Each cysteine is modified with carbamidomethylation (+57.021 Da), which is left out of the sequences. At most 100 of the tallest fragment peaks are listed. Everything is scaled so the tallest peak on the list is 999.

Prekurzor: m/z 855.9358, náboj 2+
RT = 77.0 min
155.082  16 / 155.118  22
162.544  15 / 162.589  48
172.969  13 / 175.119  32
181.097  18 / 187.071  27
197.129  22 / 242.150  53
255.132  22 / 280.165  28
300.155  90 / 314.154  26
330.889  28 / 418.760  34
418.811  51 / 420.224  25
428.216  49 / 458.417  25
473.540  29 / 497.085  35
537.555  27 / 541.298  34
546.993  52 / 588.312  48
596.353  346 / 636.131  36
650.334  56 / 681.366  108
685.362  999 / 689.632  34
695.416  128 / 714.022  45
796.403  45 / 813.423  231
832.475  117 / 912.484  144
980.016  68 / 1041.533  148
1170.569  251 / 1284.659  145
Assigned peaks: 175.119 [y1], 420.224 [y4], 588.312 [y6], 685.362 [y7], 813.423 [y8], 912.484 [y9], 1041.533 [y10], 1170.569 [y11], 187.071 [b2], 300.155 [b3], 428.216 [b4], 541.298 [b5], 796.403 [y8-NH3], 242.150 [int. LQ]
Proposed peptide: DALQIEEVQPPASGTR [0.99]
Formula: C72H119N21O27 | Calculated monoisotopic mass: 1709.8584 Da | Mass error: -0.8 ppm | Backbone bonds with an ion: 11 of 15 | Measured neutral mass: 1709.857 Da | Order taken from the database: D1-A2, P11-A12, S13-T15

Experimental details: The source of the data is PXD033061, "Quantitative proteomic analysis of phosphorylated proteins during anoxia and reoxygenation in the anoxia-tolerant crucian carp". Sample origin: Carassius carassius. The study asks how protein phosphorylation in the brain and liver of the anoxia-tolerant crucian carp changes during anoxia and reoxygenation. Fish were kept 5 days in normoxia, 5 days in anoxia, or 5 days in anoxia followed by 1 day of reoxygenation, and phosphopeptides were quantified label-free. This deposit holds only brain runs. Conditions of this sample: material: brain; extract: phosphopeptides (TiO2 enrichment). The digestion used trypsin. The measurements were made on Q Exactive.